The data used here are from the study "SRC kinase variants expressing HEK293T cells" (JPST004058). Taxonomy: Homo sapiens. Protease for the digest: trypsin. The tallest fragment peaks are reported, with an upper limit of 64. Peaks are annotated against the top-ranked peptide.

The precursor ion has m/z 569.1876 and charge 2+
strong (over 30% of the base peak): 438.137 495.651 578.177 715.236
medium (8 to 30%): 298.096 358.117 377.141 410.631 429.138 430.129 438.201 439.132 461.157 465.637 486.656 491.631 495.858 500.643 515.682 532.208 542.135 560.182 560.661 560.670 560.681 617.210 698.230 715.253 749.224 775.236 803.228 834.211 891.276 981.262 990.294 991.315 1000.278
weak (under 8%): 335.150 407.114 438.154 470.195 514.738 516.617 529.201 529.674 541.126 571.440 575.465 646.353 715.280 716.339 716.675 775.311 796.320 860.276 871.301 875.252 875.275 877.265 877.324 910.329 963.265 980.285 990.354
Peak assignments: 335.150 y2+, 578.177 y3+, 715.236 y4+, 358.117 y4++, 875.275 y5+, 438.137 y5++, 990.294 y6+, 495.651 y6++, 560.182 b4+, 803.228 b5+, 963.265 b6+, 560.670 parent-NH3++, 298.096 internal-C[Carbamidomethyl]H, 541.126 internal-C[Carbamidomethyl]HY[Phospho]
Sequence: FDC[Carbamidomethyl]HY[Phospho]C[Carbamidomethyl]R, 99%
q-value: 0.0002